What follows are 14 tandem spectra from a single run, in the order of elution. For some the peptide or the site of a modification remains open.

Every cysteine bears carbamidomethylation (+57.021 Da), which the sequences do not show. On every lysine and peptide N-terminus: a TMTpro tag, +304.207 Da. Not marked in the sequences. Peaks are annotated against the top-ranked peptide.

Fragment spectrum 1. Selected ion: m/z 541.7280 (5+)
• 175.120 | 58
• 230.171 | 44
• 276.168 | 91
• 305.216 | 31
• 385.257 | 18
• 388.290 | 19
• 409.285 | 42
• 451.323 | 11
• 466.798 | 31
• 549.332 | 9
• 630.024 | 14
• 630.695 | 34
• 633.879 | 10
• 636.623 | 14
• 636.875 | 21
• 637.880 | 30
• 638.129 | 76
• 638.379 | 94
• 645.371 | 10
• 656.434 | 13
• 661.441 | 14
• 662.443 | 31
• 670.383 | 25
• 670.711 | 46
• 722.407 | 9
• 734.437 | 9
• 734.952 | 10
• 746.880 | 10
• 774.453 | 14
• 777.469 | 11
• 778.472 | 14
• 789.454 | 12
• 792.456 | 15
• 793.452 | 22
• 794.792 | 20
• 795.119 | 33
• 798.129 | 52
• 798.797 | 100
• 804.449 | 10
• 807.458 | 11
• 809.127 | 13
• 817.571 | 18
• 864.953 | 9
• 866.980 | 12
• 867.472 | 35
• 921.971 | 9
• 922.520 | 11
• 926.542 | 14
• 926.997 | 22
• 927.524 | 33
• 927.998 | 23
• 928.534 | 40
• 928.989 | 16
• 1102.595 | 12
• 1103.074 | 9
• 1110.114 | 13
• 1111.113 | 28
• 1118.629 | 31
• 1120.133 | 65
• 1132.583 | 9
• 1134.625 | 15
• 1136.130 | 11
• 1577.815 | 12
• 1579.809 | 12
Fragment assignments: 175.120 -> y1, 305.216 -> tag ion, 385.257 -> y3, 409.285 -> y4++, 466.798 -> y5++, 630.024 -> b8+++
Call: TKEEEKDDKPIR
Assignment confidence: very likely, 90%
Modifications: only the fixed ones
Calculated monoisotopic mass: 2703.5913 Da
Species: Mus musculus
Residues whose order the peaks leave open: T1-D7, P10-I11

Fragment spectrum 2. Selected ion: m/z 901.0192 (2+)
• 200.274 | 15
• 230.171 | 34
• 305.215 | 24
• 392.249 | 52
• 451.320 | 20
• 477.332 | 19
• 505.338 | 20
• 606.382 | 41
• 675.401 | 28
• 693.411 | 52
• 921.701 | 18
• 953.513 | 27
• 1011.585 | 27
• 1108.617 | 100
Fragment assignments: 305.215 -> tag ion, 392.249 -> b1, 451.320 -> y1, 477.332 -> a2, 505.338 -> b2, 606.382 -> b3, 675.401 -> b4-H2O, 693.411 -> b4, 1108.617 -> y8
Call: SITSPPSTSSTK
Assignment confidence: very likely, 90%
Modifications: only the fixed ones
Calculated monoisotopic mass: 1800.0126 Da
Species: Mus musculus
Residues whose order the peaks leave open: P5-T11

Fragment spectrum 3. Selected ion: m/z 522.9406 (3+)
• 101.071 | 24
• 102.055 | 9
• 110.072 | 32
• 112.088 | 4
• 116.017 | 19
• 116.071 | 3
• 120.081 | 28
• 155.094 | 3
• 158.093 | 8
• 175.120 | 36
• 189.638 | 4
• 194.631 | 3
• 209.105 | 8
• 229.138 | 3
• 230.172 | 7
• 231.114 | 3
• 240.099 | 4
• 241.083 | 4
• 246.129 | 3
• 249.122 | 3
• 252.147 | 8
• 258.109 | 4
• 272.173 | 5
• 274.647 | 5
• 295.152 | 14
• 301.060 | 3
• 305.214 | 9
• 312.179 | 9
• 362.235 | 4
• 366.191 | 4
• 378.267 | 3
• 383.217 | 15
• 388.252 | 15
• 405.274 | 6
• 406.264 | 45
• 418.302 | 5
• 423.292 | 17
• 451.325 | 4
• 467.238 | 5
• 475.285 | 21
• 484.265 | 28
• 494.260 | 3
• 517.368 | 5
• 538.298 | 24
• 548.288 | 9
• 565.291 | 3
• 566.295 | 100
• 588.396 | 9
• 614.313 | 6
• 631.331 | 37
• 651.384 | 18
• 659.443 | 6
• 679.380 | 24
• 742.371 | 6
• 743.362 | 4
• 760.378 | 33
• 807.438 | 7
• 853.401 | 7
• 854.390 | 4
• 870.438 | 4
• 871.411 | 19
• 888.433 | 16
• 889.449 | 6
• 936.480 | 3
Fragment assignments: 101.071 -> immonium Q, 102.055 -> immonium E, 110.072 -> immonium H, 112.088 -> immonium R-NH3, 120.081 -> immonium F, 158.093 -> y1-NH3, 175.120 -> y1, 209.105 -> internal AH, 231.114 -> internal FT-H2O, 240.099 -> internal QE-H2O, 249.122 -> internal FT, 258.109 -> internal QE, 295.152 -> y2-NH3, 305.214 -> tag ion, 312.179 -> y2, 366.191 -> y3-NH3, 378.267 -> a1, 383.217 -> y3, 406.264 -> b1, 467.238 -> y4-NH3, 484.265 -> y4, 538.298 -> a2, 548.288 -> b2-H2O, 566.295 -> b2, 614.313 -> y5-NH3, 631.331 -> y5, 651.384 -> a3, 679.380 -> b3, 742.371 -> y6-H2O, 760.378 -> y6, 807.438 -> b4, 871.411 -> y7-NH3, 888.433 -> y7, 936.480 -> b5
Call: TCIQEFTAHR
Assignment confidence: near certain, 99%
Modifications: only the fixed ones
Calculated monoisotopic mass: 1565.7945 Da
Species: Mus musculus
Residues whose order the peaks leave open: none

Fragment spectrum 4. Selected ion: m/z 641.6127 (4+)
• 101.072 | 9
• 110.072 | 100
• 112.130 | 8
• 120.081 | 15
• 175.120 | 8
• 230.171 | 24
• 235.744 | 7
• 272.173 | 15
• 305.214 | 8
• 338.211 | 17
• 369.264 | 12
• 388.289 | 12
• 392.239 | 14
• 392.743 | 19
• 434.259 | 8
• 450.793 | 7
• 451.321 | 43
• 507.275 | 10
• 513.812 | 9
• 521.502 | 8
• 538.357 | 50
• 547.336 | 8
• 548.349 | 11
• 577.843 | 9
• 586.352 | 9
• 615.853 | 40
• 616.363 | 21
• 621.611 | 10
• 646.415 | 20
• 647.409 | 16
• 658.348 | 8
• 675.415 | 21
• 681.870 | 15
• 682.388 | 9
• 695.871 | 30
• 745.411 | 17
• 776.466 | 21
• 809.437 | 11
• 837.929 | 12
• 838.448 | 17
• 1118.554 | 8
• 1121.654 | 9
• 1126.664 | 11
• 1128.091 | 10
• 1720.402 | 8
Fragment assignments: 101.072 -> immonium Q, 110.072 -> immonium H, 305.214 -> tag ion, 338.211 -> y3++, 369.264 -> b1++, 450.793 -> b2++, 451.321 -> y1, 538.357 -> y2, 615.853 -> b5++, 675.415 -> y3, 695.871 -> b6++, 745.411 -> b7++, 776.466 -> y4, 809.437 -> b8++
Call: KYNTDCVQGLTHSK
Assignment confidence: near certain, 99%
Modifications: only the fixed ones
Calculated monoisotopic mass: 2562.4046 Da
Species: Mus musculus
Residues whose order the peaks leave open: N3-D5, G9-L10

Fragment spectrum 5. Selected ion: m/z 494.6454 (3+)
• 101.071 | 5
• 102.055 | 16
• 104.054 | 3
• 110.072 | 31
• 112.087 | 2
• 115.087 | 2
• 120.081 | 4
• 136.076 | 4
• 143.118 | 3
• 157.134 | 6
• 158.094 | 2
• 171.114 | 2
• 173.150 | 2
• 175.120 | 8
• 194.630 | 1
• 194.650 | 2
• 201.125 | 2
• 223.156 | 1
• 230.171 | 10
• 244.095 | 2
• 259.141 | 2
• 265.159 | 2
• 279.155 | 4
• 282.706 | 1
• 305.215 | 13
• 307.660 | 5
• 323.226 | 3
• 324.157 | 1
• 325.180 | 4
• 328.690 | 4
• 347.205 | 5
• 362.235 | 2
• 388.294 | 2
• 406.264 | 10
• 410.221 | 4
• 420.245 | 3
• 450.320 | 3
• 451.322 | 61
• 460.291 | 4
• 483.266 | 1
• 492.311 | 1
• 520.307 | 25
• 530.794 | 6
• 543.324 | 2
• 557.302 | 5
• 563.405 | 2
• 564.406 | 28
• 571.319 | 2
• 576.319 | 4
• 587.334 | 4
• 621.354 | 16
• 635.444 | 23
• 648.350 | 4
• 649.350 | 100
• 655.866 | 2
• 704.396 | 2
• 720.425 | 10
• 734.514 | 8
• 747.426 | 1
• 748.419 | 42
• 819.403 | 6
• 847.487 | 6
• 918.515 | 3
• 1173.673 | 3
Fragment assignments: 102.055 -> immonium E, 143.118 -> internal VA-CO, 171.114 -> internal VA, 244.095 -> internal NE, 282.706 -> y2++, 305.215 -> tag ion, 406.264 -> b1, 451.322 -> y1, 492.311 -> a2, 520.307 -> b2, 564.406 -> y2, 621.354 -> a3, 635.444 -> y3, 649.350 -> b3, 720.425 -> a4, 734.514 -> y4, 748.419 -> b4, 847.487 -> b5
Call: TNEVVAIK
Assignment confidence: near certain, 99%
Modifications: only the fixed ones
Calculated monoisotopic mass: 1480.9110 Da
Species: Mus musculus
Residues whose order the peaks leave open: none

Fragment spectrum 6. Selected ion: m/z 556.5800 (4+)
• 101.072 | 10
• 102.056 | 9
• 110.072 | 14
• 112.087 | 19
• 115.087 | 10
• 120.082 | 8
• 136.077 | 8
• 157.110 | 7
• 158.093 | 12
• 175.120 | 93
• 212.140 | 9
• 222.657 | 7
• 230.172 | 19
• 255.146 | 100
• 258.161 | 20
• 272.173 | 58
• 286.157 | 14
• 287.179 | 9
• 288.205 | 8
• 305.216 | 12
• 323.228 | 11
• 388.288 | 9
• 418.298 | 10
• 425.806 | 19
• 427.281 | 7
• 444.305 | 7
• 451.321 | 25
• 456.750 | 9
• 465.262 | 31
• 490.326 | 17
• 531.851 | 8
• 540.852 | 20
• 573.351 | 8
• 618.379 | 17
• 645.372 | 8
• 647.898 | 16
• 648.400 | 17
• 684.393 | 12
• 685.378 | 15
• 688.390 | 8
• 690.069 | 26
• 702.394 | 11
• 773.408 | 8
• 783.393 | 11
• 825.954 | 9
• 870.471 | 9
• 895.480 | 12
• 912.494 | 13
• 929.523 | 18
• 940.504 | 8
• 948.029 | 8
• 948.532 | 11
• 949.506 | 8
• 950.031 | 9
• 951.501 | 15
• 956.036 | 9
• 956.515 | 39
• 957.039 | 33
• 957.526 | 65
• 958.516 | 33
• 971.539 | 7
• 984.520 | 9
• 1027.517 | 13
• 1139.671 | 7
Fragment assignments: 101.072 -> immonium Q, 102.056 -> immonium E, 112.087 -> immonium R-NH3, 157.110 -> y1-H2O, 158.093 -> y1-NH3, 175.120 -> y1, 222.657 -> y3++, 287.179 -> y4++, 305.216 -> tag ion, 418.298 -> b1, 425.806 -> b2++, 427.281 -> y3-NH3, 444.305 -> y3, 456.750 -> y7-NH3++, 465.262 -> y7++, 490.326 -> b3++, 531.851 -> b4-H2O++, 540.852 -> b4++, 573.351 -> y4, 647.898 -> b6++, 648.400 -> b6++ isotope, 702.394 -> y5, 912.494 -> y7-NH3, 929.523 -> y7, 1027.517 -> y8-NH3
Call: IKETVDQVEELRR
Assignment confidence: near certain, 99%
Modifications: only the fixed ones
Calculated monoisotopic mass: 2222.2880 Da
Species: Mus musculus
Residues whose order the peaks leave open: V5-D6, Q7-V8, L11-R12

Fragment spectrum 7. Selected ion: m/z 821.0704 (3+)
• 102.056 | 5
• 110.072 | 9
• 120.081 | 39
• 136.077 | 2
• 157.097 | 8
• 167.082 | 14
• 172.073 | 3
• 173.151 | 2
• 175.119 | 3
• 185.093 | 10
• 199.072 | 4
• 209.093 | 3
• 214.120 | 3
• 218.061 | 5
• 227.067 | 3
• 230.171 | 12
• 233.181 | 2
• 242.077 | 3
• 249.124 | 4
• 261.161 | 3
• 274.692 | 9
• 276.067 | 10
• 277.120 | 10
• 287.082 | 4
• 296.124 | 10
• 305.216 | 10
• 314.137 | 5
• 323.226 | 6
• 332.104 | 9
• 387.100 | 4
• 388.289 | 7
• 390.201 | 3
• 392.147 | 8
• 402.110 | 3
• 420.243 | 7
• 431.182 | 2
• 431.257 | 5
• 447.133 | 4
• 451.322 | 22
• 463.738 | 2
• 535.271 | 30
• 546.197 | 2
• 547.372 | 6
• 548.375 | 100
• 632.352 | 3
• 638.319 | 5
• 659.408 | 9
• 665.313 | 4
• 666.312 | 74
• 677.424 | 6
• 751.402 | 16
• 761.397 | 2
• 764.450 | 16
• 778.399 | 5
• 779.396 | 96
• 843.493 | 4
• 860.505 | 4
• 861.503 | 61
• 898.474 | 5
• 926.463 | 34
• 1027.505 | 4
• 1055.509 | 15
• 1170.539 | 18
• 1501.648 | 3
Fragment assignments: 102.056 -> immonium E, 120.081 -> immonium F, 157.097 -> internal PS-CO, 167.082 -> internal PS-H2O, 172.073 -> internal GN, 185.093 -> internal PS, 214.120 -> internal NV, 218.061 -> internal CG, 249.124 -> internal FE-CO, 261.161 -> internal IF, 274.692 -> y2++, 276.067 -> internal DC, 277.120 -> internal FE, 296.124 -> internal PSE-H2O, 305.216 -> tag ion, 314.137 -> internal PSE, 332.104 -> internal CGN, 390.201 -> internal IFE, 392.147 -> internal FED, 420.243 -> b1, 431.257 -> y5++, 447.133 -> internal DCGN, 451.322 -> y1, 535.271 -> b2, 548.375 -> y2, 638.319 -> a3, 659.408 -> y3-H2O, 666.312 -> b3, 677.424 -> y3, 751.402 -> a4, 764.450 -> y4, 779.396 -> b4, 843.493 -> y5-H2O, 861.503 -> y5, 898.474 -> a5, 926.463 -> b5, 1055.509 -> b6, 1170.539 -> b7
Call: DDMIFEDCGNVPSEPK
Assignment confidence: near certain, 99%
Modifications: only the fixed ones
Calculated monoisotopic mass: 2460.1798 Da
Species: Mus musculus
Residues whose order the peaks leave open: C8-V11

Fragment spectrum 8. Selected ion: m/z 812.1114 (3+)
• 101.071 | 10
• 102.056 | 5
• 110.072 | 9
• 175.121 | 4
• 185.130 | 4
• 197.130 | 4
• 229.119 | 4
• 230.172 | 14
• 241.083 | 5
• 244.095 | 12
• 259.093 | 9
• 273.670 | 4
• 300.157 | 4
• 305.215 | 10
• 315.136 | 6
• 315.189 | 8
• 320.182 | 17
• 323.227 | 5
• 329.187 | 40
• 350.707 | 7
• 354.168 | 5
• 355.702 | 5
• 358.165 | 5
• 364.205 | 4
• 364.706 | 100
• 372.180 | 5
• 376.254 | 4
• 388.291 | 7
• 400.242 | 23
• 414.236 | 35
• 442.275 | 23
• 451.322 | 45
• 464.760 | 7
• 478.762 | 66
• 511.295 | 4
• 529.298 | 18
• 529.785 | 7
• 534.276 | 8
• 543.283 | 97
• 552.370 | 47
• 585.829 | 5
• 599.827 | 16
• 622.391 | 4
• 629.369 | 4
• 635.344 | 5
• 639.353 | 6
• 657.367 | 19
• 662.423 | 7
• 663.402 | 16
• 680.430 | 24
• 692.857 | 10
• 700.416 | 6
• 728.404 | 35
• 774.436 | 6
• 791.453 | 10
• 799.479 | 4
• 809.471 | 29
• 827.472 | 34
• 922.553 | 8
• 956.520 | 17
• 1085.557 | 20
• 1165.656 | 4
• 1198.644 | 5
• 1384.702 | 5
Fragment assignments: 101.071 -> immonium Q, 102.056 -> immonium E, 110.072 -> immonium H, 185.130 -> internal LA, 229.119 -> internal VE, 241.083 -> internal EE-H2O, 244.095 -> internal DQ, 259.093 -> internal EE, 300.157 -> internal AVE, 305.215 -> tag ion, 320.182 -> b3-H2O++, 329.187 -> b3++, 354.168 -> internal EEL-H2O, 355.702 -> b4-H2O++, 358.165 -> internal VEE, 364.706 -> b4++, 372.180 -> internal EEL, 414.236 -> b5++, 442.275 -> b1, 451.322 -> y1, 478.762 -> b6++, 511.295 -> b2-H2O, 534.276 -> b7-H2O++, 543.283 -> b7++, 552.370 -> y2, 599.827 -> b8++, 629.369 -> a3, 635.344 -> b9++, 639.353 -> b3-H2O, 657.367 -> b3, 662.423 -> y3-H2O, 663.402 -> y3-NH3, 680.430 -> y3, 692.857 -> b10++, 728.404 -> b4, 799.479 -> a5, 809.471 -> y4, 827.472 -> b5, 922.553 -> y5, 956.520 -> b6, 1085.557 -> b7, 1198.644 -> b8, 1384.702 -> b10
Call: HSQAVEELADQLEQTK
Assignment confidence: near certain, 99%
Modifications: only the fixed ones
Calculated monoisotopic mass: 2433.2997 Da
Species: Mus musculus
Residues whose order the peaks leave open: S2-Q3

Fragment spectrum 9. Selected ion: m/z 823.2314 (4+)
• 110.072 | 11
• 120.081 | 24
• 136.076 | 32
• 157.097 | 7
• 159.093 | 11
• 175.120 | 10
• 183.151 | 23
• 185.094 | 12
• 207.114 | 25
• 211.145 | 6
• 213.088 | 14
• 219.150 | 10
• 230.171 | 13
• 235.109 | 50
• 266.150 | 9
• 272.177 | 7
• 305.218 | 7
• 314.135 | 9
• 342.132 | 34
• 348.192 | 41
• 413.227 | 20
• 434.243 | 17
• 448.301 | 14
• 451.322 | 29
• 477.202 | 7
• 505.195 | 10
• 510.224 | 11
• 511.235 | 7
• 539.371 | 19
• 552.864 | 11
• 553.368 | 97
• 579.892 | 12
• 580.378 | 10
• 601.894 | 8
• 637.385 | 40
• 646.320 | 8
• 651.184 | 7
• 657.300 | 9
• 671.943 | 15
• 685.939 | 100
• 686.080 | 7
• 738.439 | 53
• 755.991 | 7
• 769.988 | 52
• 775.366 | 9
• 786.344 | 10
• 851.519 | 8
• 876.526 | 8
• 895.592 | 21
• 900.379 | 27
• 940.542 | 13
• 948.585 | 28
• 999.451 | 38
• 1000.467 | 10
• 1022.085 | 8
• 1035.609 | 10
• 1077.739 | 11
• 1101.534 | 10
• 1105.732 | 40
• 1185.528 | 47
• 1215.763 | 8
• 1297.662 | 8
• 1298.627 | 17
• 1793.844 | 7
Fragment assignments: 136.076 -> immonium Y, 157.097 -> internal SP-CO, 183.151 -> internal PL-CO, 185.094 -> internal SP, 211.145 -> internal PL, 213.088 -> internal PD, 266.150 -> internal PPA, 305.218 -> tag ion, 342.132 -> internal PDE, 434.243 -> internal PPAPA, 448.301 -> b3++, 451.322 -> y1, 505.195 -> internal PDEY, 510.224 -> internal PAPDE, 553.368 -> b5++, 601.894 -> b6++, 637.385 -> y3, 685.939 -> b8++, 738.439 -> y4, 769.988 -> b10++, 851.519 -> y5, 895.592 -> b3, 940.542 -> b13++, 948.585 -> y6, 1022.085 -> b14++, 1035.609 -> y7, 1077.739 -> a5, 1105.732 -> b5
Call: ASKPLPPAPAPDEYLVSPITGEK
Assignment confidence: near certain, 99%
Modifications: only the fixed ones
Calculated monoisotopic mass: 3288.8791 Da
Species: Mus musculus
Residues whose order the peaks leave open: A1-K3, P4-L5, P7-A8, P9-A10, P11-E13, L15-V16, G21-E22

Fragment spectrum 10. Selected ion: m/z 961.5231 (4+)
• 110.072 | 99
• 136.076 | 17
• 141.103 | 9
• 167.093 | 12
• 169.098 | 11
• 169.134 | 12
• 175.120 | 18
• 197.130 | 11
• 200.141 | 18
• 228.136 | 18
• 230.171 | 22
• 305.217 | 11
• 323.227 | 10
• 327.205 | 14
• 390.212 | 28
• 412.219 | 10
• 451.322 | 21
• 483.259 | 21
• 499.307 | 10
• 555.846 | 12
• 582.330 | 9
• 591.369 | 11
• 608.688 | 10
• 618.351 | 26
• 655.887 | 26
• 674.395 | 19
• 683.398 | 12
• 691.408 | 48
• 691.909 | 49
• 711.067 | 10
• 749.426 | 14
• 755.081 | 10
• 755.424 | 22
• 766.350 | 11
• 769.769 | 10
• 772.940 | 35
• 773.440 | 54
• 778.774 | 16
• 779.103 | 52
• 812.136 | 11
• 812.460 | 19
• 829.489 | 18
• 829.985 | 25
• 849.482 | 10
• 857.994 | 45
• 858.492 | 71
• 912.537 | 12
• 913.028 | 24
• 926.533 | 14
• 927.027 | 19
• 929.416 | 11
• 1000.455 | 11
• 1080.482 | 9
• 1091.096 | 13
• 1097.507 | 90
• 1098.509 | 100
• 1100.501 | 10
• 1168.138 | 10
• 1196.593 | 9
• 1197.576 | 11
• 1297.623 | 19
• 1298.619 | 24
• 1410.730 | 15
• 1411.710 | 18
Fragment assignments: 110.072 -> immonium H, 136.076 -> immonium Y, 141.103 -> internal PA-CO, 169.098 -> internal PA, 169.134 -> internal PV-CO, 175.120 -> y1, 197.130 -> internal PV, 305.217 -> tag ion, 390.212 -> y3, 412.219 -> internal PVTN, 483.259 -> internal PVTNA, 499.307 -> b3++, 555.846 -> b4++, 582.330 -> internal PVTNAV, 591.369 -> b5++, 655.887 -> b6++, 683.398 -> b13+++, 691.408 -> b7++, 691.909 -> b7++ isotope, 755.081 -> b15+++, 766.350 -> y6, 772.940 -> b8++, 773.440 -> b8++ isotope, 778.774 -> b16+++, 829.489 -> b9++, 829.985 -> b9++ isotope, 849.482 -> b18+++, 857.994 -> b10++, 858.492 -> b10++ isotope, 926.533 -> b11++, 927.027 -> b11++ isotope, 929.416 -> y7, 1000.455 -> y8, 1080.482 -> y9-NH3, 1097.507 -> y9, 1098.509 -> y9 isotope, 1196.593 -> y10, 1297.623 -> y11, 1298.619 -> y11 isotope, 1410.730 -> y12
Call: MKEIAEAYLGHPVTNAVITVPAYFNDSQR
Assignment confidence: near certain, 99%
Modifications: only the fixed ones
Calculated monoisotopic mass: 3842.0322 Da
Residues whose order the peaks leave open: M1-E3, P12-V13, T14-N15, F24-D26, S27-Q28

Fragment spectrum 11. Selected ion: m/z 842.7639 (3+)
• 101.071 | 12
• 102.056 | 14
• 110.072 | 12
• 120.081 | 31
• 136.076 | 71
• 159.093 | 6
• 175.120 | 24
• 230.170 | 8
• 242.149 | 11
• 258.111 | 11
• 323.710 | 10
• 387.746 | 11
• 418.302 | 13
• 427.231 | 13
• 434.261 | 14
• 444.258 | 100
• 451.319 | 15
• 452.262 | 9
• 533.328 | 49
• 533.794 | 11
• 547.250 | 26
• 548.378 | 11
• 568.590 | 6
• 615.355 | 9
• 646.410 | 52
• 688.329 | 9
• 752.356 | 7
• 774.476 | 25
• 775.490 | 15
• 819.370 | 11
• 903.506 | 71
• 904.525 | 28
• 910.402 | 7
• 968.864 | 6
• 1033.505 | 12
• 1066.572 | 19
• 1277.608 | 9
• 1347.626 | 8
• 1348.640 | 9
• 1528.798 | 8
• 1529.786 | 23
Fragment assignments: 101.071 -> immonium Q, 102.056 -> immonium E, 136.076 -> immonium Y, 175.120 -> y1, 242.149 -> internal LQ, 258.111 -> internal QE, 427.231 -> y4-NH3, 434.261 -> b1, 444.258 -> y4, 533.328 -> b2, 646.410 -> b3, 688.329 -> y6, 774.476 -> b4, 819.370 -> y7, 903.506 -> b5, 1033.505 -> y9, 1066.572 -> b6, 1347.626 -> y13, 1348.640 -> y13 isotope
Call: EVLQEYIAGADTIMEDPATR
Assignment confidence: near certain, 99%
Modifications: only the fixed ones
Calculated monoisotopic mass: 2525.2644 Da
Species: Mus musculus
Residues whose order the peaks leave open: A8-D11, T12-I13, E15-D16, P17-T19

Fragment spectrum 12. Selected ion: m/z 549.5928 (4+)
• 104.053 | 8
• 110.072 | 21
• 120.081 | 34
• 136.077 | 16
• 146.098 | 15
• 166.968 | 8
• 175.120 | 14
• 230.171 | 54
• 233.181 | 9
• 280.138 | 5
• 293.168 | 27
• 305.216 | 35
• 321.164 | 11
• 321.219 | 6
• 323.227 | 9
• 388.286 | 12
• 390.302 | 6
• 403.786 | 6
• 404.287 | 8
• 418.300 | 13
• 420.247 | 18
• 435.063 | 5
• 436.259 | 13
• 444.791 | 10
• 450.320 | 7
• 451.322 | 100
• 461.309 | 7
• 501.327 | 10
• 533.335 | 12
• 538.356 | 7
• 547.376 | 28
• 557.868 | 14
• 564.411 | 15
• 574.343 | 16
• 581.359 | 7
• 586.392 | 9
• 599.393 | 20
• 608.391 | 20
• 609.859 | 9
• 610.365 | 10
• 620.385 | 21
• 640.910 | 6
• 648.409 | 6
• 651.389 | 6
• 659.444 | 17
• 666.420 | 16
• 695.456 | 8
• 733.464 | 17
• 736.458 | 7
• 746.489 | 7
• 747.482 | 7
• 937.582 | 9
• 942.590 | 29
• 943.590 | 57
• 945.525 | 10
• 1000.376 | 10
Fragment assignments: 104.053 -> immonium M, 305.216 -> tag ion, 444.791 -> b5++, 451.322 -> y1, 461.309 -> b1, 501.327 -> b6++, 547.376 -> y2-NH3, 557.868 -> b7++, 564.411 -> y2, 599.393 -> b8-H2O++, 608.391 -> b8++, 736.458 -> y4
Call: RIVSQLLTLMDGLK
Assignment confidence: near certain, 99%
Modifications: only the fixed ones
Calculated monoisotopic mass: 2194.3368 Da
Species: Mus musculus
Residues whose order the peaks leave open: I2-Q5, L9-M10, D11-G12

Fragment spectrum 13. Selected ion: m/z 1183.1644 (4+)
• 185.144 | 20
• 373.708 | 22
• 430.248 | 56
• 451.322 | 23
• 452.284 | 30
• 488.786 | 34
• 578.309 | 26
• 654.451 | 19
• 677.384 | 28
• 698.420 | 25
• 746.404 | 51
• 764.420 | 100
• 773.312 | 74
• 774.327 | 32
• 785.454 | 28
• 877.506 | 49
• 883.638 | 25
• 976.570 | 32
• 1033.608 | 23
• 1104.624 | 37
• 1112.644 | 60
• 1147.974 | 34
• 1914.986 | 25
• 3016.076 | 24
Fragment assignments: 451.322 -> y1, 452.284 -> y6+++, 578.309 -> b3, 677.384 -> b4, 746.404 -> b5-H2O, 764.420 -> b5, 877.506 -> b6, 883.638 -> y2, 976.570 -> b7, 1033.608 -> b8, 1104.624 -> b9
Call: EGSVSIVGAVSPPGGDFSDPVTSATLGIVQVFWGLDKK
Assignment confidence: toss-up, 60%

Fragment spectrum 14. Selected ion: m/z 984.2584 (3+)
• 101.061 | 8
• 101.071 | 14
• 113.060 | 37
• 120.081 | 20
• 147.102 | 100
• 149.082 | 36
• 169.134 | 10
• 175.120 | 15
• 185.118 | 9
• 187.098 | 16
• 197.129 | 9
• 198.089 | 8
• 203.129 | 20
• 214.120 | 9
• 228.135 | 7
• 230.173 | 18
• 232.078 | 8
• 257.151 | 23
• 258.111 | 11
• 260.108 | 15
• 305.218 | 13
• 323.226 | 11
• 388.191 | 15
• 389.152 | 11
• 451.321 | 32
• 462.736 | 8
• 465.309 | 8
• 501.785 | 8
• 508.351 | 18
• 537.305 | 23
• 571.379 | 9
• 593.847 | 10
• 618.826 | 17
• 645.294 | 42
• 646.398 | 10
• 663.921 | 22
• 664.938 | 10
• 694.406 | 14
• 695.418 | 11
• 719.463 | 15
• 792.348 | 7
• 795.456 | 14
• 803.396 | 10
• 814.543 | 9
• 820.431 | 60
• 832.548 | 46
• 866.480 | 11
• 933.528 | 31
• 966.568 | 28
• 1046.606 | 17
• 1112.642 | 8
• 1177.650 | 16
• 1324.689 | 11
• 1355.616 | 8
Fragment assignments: 101.071 -> immonium Q, 120.081 -> immonium F, 305.218 -> tag ion, 451.321 -> y1, 694.406 -> y4, 719.463 -> b4, 795.456 -> y5, 814.543 -> b5-H2O, 832.548 -> b5
Call: VTLTLPVLNAAQSIIFVATGEGK
Assignment confidence: very likely, 90%
Modifications: only the fixed ones
Calculated monoisotopic mass: 2949.7400 Da
Species: Mus musculus
Residues whose order the peaks leave open: V1-T4, P6-A18, G20-G22

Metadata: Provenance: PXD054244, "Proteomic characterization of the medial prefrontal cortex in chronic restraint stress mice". Sample origin: Mus musculus. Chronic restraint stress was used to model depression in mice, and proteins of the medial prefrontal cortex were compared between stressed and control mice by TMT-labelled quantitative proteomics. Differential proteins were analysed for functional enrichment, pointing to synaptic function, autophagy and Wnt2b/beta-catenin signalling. Recorded for this sample: material: medial prefrontal cortex. Enzyme used for proteolysis: trypsin. Data acquired on Orbitrap Fusion Lumos.